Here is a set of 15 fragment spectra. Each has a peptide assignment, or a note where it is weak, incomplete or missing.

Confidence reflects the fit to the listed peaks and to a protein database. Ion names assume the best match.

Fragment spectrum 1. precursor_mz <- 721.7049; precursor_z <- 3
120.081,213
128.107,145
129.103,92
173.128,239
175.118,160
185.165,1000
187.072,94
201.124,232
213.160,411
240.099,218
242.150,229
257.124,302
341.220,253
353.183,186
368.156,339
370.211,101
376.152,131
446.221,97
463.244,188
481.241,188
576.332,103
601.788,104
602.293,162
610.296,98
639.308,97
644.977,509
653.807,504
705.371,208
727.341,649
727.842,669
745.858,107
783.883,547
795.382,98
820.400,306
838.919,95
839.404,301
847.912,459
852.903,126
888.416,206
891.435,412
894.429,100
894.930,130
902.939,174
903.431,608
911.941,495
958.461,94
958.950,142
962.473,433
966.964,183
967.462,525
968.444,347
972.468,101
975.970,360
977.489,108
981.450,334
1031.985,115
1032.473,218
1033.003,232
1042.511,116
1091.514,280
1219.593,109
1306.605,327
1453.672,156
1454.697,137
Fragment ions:
175.118: y1+ +R
463.244: y3+ +C[Carbamidomethyl]K
576.332: y4+ +I
705.371: y5+ +E
820.400: y6+ +D
891.435: y7+ +A
446.221: y7++
962.473: y8+ +A
1091.514: y9+ +E
610.296: y10++ +Q
1306.605: y11+ +S
653.807: y11++
1453.672: y12+ +F
727.341: y12++
783.883: y13++ +L
847.912: y14++ +Q
911.941: y15++ +Q
975.970: y16++ +Q
213.160: b2+ +VL
341.220: b3+ +Q
839.404: y14-NH3++
902.939: y15-H2O++
903.431: y15-NH3++
966.964: y16-H2O++
967.462: y16-NH3++
185.165: a2+
187.072: internal AD
242.150: internal LQ
257.124: internal QQ
370.211: internal LQQ
120.081: imm F
727.842: y12++ isotope
Candidates:
1) VLQQQLFSQEAADEIC[Carbamidomethyl]KR (confidence 90%)
Error: +6.4 ppm
Protein's organism: Homo sapiens
Precursor neutral mass: 2162.093 Da
Specificity: one end was not made by the enzyme
Residues whose order the peaks leave open: V1-L2, C16-K17

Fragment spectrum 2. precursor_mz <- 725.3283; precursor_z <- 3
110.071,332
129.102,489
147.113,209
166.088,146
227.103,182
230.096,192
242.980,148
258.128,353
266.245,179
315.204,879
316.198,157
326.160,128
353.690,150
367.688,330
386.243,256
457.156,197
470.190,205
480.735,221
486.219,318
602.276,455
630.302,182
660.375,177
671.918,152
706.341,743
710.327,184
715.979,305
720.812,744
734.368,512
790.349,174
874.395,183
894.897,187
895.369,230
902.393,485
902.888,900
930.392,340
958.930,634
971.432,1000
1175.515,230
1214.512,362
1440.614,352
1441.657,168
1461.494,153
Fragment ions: nothing assigned
Candidates: unknown
Precursor neutral mass: 2172.963 Da

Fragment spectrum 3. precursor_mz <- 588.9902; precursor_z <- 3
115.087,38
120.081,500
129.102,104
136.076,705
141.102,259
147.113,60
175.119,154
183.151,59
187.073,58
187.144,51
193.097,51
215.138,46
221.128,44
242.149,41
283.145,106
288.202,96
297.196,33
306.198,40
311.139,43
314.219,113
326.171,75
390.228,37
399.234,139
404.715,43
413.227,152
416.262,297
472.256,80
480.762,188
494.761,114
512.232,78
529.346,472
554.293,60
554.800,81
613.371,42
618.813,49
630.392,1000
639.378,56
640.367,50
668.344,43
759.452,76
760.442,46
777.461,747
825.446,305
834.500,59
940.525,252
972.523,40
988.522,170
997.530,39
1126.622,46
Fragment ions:
175.119: y1+ +R
288.202: y2+ +I
416.262: y3+ +Q
529.346: y4+ +L
630.392: y5+ +T
777.461: y6+ +F
940.525: y7+ +Y
314.219: b2+ +[Carbamidomethyl]-KK
639.378: b5+ +PLD
825.446: b7+ +GE
413.227: b7++
494.761: b8++ +Y
618.813: b10++ +FT
399.234: y3-NH3+
613.371: y5-NH3+
759.452: y6-H2O+
760.442: y6-NH3+
297.196: b2-NH3+
404.715: b7-NH3++
187.073: internal GE
187.144: internal TL-CO
215.138: internal TL
242.149: internal LQ
283.145: internal YF-CO
311.139: internal YF
326.171: internal PLD
512.232: internal PLDGE
120.081: imm F
136.076: imm Y
Candidates:
1) [Carbamidomethyl]-KKPLDGEYFTLQIR (confidence 40%)
2) KK[Carbamidomethyl]PLDGEYFTLQIR (confidence 25%)
These differ only in where the modification sits.
Precursor neutral mass: 1763.949 Da

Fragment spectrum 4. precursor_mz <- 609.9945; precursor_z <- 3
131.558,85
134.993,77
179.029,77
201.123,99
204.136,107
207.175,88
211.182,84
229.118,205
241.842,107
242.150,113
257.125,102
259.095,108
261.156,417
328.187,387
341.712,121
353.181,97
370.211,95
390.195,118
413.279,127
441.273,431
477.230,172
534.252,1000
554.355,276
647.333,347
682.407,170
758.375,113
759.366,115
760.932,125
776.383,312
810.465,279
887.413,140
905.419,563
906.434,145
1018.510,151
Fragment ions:
204.136: y1+ +K[Carbamidomethyl]
261.156: y2+ +G
390.195: y3+ +E
477.230: y4+ +S
534.252: y5+ +G
647.333: y6+ +L
776.383: y7+ +E
905.419: y8+ +E
1018.510: y9+ +I
229.118: b2+ +ID
328.187: b3+ +V
441.273: b4+ +L
554.355: b5+ +L
682.407: b6+ +Q
810.465: b7+ +Q
758.375: y7-H2O+
759.366: y7-NH3+
887.413: y8-H2O+
201.123: a2+
413.279: a4+
242.150: internal LQ
257.125: internal QQ
370.211: internal LQQ
Candidates:
1) IDVLLQQIEELGSEGK[Carbamidomethyl] (confidence 55%)
2) IDVLLQQIEELGSE[Carbamidomethyl]GK (confidence 15%)
These differ only in where the modification sits.
Precursor neutral mass: 1826.962 Da

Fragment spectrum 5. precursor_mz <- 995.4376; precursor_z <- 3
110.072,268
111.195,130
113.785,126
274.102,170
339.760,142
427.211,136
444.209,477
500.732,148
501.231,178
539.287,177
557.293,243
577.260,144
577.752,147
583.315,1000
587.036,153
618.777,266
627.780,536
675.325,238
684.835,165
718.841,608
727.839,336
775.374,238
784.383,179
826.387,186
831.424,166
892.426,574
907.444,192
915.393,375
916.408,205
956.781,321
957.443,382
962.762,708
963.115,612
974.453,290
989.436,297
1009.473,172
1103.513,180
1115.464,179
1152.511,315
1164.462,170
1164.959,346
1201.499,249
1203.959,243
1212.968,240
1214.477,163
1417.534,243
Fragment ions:
583.315: y5+
1417.534: y12+
916.408: y16++
915.393: b8+
577.260: b10++ +TH
627.780: b11++ +T
727.839: b13++ +LS
784.383: b14++ +L
892.426: b16++ +TD
1009.473: b18++ +YA
1201.499: b21++ +C[Carbamidomethyl]GS[Phospho]
1103.513: y10-H3PO4+
618.777: b11-H2O++
675.325: b12-H2O++
718.841: b13-H2O++
775.374: b14-H2O++
826.387: b15-NH3++
1152.511: b21-H3PO4++
962.762: precursor-H3PO4+++
989.436: precursor-H2O+++
110.072: imm H
Candidates:
1) RGDC[Carbamidomethyl]PTLDTHTLSLTDYAC[Carbamidomethyl]GS[Phospho]PPVDR (confidence 85%)
Error: +2.3 ppm
Protein's organism: Homo sapiens
Precursor neutral mass: 2983.291 Da
Residues whose order the peaks leave open: R1-D8, T9-H10, L12-S13, T15-D16, Y17-A18, C19-S21, P22-R26

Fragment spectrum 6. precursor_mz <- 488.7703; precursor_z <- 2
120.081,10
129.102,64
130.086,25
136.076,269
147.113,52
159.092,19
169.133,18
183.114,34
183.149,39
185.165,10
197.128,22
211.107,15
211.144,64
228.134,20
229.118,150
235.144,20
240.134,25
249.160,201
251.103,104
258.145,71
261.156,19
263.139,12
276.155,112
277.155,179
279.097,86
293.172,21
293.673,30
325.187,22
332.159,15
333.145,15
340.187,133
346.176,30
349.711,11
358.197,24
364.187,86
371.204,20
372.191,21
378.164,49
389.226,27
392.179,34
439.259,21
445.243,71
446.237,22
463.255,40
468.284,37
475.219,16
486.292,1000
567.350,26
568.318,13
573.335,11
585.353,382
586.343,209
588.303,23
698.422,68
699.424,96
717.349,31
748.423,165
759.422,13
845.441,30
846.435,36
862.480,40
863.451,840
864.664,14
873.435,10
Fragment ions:
147.113: y1+ +K
276.155: y2+ +E
486.292: y4+ +PL
748.423: y6+ +YV
863.451: y7+ +N[Deamidated]
229.118: b2+ +LN[Deamidated]
392.179: b3+ +Y
588.303: b5+ +VP
129.102: y1-H2O+
130.086: y1-NH3+
258.145: y2-H2O+
468.284: y4-H2O+
567.350: y5-H2O+
845.441: y7-H2O+
211.107: b2-H2O+
364.187: a3+
169.133: internal VP-CO
183.149: internal PL-CO
197.128: internal VP
211.144: internal PL
235.144: internal YV-CO
251.103: internal N[Deamidated]Y-CO
263.139: internal YV
279.097: internal N[Deamidated]Y
340.187: internal PLE
378.164: internal N[Deamidated]YV
475.219: internal N[Deamidated]YVP
136.076: imm Y
Candidates:
1) LN[Deamidated]YVPLEK (confidence 99%)
Error: -1.7 ppm
Protein's organism: Homo sapiens
Precursor neutral mass: 975.526 Da
Residues whose order the peaks leave open: none

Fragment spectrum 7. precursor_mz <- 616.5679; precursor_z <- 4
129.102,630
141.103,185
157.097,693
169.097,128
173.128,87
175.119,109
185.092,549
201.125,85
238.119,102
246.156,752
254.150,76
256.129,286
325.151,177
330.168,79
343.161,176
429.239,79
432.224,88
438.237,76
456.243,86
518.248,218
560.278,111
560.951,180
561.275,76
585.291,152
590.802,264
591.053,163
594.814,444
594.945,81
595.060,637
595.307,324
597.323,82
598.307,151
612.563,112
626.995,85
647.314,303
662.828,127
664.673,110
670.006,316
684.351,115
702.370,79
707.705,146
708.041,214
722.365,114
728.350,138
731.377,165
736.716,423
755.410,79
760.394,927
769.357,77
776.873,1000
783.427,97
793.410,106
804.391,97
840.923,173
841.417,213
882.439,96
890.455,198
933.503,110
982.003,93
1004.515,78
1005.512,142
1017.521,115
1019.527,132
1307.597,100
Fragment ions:
175.119: y1+ +R
246.156: y2+ +A
432.224: y4+ +AD
560.278: y5+ +Q
647.314: y6+ +S
760.394: y7+ +L
662.828: y13++
728.350: y14++ +M
776.873: y15++ +P
840.923: y16++ +K
560.951: y16+++
890.455: y17++ +V
626.995: y18+++ +V
1004.515: y19++ +E
670.006: y19+++
707.705: y20+++ +I
736.716: y21+++ +S
594.814: y23++++ +PA
185.092: b2+ +SP
256.129: b3+ +A
343.161: b4+ +S
456.243: b5+ +I
585.291: b6+ +E
684.351: b7+ +V
783.427: b8+ +V
238.119: b3-H2O+
325.151: b4-H2O+
438.237: b5-H2O+
157.097: a2+
141.103: internal PA-CO
169.097: internal PA
173.128: internal SI-CO
201.125: internal SI
330.168: internal SIE
597.323: internal PASIEV
595.060: y23++++ isotope
595.307: y23++++ 2nd isotope
708.041: y20+++ isotope
841.417: y16++ isotope
Candidates:
1) SPASIEVVKPMEAASAILSQADAR + a sodium ion in place of a proton (+21.982 Da) (site open) (confidence 90%)
Protein's organism: Homo sapiens
Precursor neutral mass: 2462.242 Da

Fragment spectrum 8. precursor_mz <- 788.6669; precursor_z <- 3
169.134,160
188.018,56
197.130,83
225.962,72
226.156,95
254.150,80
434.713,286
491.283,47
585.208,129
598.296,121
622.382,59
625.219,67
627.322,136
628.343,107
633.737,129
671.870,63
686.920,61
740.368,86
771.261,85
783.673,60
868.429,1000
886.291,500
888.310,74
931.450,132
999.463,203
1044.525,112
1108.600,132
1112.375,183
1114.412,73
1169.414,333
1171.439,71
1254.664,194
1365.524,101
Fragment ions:
627.322: y5+
868.429: y8+ +PGS
434.713: y8++
999.463: y9+ +M
598.296: y11++ +PV
771.261: b6+
886.291: b7+ +D
1112.375: b9+ +PE
1169.414: b10+ +G
1365.524: b12+ +PV
169.134: internal PV-CO
197.130: internal PV
254.150: internal GPV
Candidates:
1) M[Oxidation]FDYT[Dehydrated]DDPEGPVMPGSHSVER (confidence 10%)
2) M[Oxidation]FD[Dehydrated]YTDDPEGPVMPGSHSVER (confidence 10%)
3) M[Oxidation]FDYTD[Dehydrated]DPEGPVMPGSHSVER (confidence 10%)
4) M[Oxidation]FDYTDD[Dehydrated]PEGPVMPGSHSVER (confidence 5%)
These differ only in where the modification sits.
Precursor neutral mass: 2362.979 Da

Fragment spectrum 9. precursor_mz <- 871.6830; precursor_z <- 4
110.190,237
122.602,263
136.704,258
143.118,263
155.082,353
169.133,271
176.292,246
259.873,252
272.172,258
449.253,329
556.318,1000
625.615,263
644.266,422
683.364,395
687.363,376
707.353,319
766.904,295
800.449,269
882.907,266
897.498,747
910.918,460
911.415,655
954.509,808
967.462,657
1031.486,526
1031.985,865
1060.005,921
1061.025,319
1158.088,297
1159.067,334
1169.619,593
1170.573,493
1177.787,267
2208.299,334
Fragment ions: nothing assigned
Candidates: unknown
Precursor neutral mass: 3482.703 Da

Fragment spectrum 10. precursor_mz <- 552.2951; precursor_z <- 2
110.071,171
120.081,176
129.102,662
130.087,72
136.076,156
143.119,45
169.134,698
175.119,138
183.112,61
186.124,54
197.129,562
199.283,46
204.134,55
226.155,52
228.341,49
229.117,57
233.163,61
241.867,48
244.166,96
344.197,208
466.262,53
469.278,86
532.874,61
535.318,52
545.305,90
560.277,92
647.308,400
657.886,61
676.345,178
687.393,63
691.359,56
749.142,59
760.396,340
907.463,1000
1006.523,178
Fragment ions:
175.119: y1+ +R
560.277: y5+
647.308: y6+ +S
760.396: y7+ +L
907.463: y8+ +F
1006.523: y9+ +V
197.129: b2+ +PV
344.197: b3+ +F
169.134: a2+
120.081: imm F
Candidates:
1) PVFLSSNPSR (confidence 99%)
Error: -1.3 ppm
Protein's organism: Homo sapiens
Precursor neutral mass: 1102.576 Da
Specificity: one end was not made by the enzyme
Residues whose order the peaks leave open: S6-S9

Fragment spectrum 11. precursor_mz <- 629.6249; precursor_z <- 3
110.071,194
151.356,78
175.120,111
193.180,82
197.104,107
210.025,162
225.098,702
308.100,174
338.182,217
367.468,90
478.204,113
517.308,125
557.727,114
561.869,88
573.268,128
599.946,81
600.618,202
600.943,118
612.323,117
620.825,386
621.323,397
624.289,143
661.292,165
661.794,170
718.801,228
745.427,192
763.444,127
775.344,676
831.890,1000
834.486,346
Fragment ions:
175.120: y1+ +R
517.308: y5+
745.427: y7+ +DI
718.801: y12++
775.344: y13++ +L
831.890: y14++ +L
600.618: y15+++ +H
225.098: b2+ +SH
338.182: b3+ +L
197.104: a2+
110.071: imm H
Candidates:
1) SHLLDC[Carbamidomethyl]C[Carbamidomethyl]PHDILAGTR with a sodium ion in place of a proton (+21.982 Da) (unlocalised) (confidence 40%)
Precursor neutral mass: 1885.853 Da

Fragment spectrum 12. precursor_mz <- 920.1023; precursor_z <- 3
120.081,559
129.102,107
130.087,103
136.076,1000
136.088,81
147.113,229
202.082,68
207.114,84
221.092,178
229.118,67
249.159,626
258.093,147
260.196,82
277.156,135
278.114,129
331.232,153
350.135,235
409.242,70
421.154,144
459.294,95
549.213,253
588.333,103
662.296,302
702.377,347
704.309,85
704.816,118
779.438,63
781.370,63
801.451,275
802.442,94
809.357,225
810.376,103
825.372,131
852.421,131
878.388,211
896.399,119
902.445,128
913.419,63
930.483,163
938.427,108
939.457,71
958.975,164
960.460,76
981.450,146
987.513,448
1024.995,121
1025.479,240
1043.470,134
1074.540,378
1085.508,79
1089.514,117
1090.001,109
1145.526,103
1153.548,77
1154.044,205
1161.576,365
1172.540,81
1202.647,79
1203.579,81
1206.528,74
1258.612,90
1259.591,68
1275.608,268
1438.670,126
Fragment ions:
147.113: y1+ +K
260.196: y2+ +L
331.232: y3+ +A
459.294: y4+ +Q
588.333: y5+ +E
702.377: y6+ +N
801.451: y7+ +V
930.483: y8+ +E
987.513: y9+ +G
1074.540: y10+ +S
1161.576: y11+ +S
1275.608: y12+ +N
1438.670: y13+ +Y
277.156: b2+ +YI
825.372: b6+
938.427: b7+ +L
1085.508: b8+ +F
1172.540: b9+ +S
129.102: y1-H2O+
130.087: y1-NH3+
1258.612: y12-NH3+
249.159: a2+
202.082: internal NS
229.118: internal EV
278.114: internal YN
421.154: internal PC[Carbamidomethyl]Y
549.213: internal PC[Carbamidomethyl]YQ
662.296: internal PC[Carbamidomethyl]YQL
120.081: imm F
136.076: imm Y
Candidates:
1) YIPC[Carbamidomethyl]YQLFSFYNSSGEVNEQALK as its M+1 isotope (confidence 98%)
Protein's organism: Homo sapiens
Precursor neutral mass: 2757.285 Da (M+1 peak)
Residues whose order the peaks leave open: Y1-I2, P3-Q6

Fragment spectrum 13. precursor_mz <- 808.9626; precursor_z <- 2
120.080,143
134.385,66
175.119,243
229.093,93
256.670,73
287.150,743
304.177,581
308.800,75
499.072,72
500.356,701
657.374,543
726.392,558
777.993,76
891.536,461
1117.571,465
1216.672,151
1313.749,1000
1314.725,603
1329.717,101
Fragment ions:
175.119: y1+ +R
500.356: y4+ +VLI
891.536: y7+ +IYD
1313.749: y11+
657.374: y11++
304.177: b2+ +FR
726.392: b6+
1117.571: b9+ +IYD
1329.717: b11+ +VL
287.150: b2-NH3+
120.080: imm F
Candidates:
1) FRPPLDIYDVLIR (confidence 99%)
Error: +1.3 ppm
Protein's organism: Homo sapiens
Precursor neutral mass: 1615.911 Da
Specificity: one end was not made by the enzyme
Residues whose order the peaks leave open: F1-R2, P3-D6, I7-D9, V10-L11

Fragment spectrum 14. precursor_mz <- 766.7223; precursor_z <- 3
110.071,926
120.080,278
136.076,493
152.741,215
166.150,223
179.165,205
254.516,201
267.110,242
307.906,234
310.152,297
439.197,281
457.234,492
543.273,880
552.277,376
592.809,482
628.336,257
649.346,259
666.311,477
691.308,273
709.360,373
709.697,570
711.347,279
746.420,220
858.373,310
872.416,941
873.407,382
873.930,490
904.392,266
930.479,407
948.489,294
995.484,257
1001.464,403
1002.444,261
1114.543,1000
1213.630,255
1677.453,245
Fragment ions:
872.416: y7+
1001.464: y8+ +E
1114.543: y9+ +L
1213.630: y10+ +V
711.347: y12++ +AH
873.930: y15++ +PLD
930.479: y16++ +L
709.360: y18+++ +HE
310.152: b3+ +TAH
439.197: b4+ +E
552.277: b5+ +L
948.489: b9+
543.273: b10++ +H
592.809: b11++ +V
649.346: b12++ +L
267.110: internal HE
110.071: imm H
709.697: y18+++ isotope
Candidates:
1) TAHELPLDAHVLEPDEDLQR (confidence 90%)
Error: +7.1 ppm
Protein's organism: Homo sapiens
Precursor neutral mass: 2297.145 Da
Specificity: one end was not made by the enzyme
Residues whose order the peaks leave open: T1-A2, P6-D8, P14-R20

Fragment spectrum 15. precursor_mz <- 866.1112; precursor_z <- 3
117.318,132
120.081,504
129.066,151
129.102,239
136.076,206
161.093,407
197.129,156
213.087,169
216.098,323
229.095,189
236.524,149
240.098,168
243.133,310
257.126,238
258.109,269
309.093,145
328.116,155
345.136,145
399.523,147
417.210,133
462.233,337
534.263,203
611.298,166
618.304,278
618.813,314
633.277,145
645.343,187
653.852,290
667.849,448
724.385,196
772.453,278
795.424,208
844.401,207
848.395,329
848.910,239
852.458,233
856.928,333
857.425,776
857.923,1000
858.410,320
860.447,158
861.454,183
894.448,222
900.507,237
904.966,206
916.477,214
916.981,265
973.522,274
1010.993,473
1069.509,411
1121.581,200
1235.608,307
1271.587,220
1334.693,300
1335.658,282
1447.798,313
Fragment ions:
161.093: y2+ +AA
243.133: b2+ +LE
894.448: b8+
1121.581: b10+ +LN
1235.608: b11+ +N
618.304: b11++
1334.693: b12+ +V
667.849: b12++
1447.798: b13+ +L
724.385: b13++
852.458: b15++ +QQ
916.477: b16++ +Q
860.447: precursor-NH3+++
120.081: imm F
916.981: b16++ isotope
Candidates:
1) LELC[Carbamidomethyl]AVHALNNVLQQQLFSQEAA (confidence 90%)
Error: +0.1 ppm
Protein's organism: Homo sapiens
Precursor neutral mass: 2595.312 Da
Specificity: one end was not made by the enzyme
Residues whose order the peaks leave open: L1-E2, L3-A8, L9-N10, L17-E21

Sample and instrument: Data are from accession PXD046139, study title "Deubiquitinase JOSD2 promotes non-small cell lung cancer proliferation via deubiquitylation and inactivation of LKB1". Species: Homo sapiens. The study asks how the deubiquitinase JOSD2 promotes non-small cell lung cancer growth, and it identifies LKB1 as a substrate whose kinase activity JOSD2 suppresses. Conditions of this sample: material: cell lysate affinity pull-down. The protein sample was treated with trypsin for digestion. Acquisition details: instrument Q Exactive Plus, fragmentation HCD.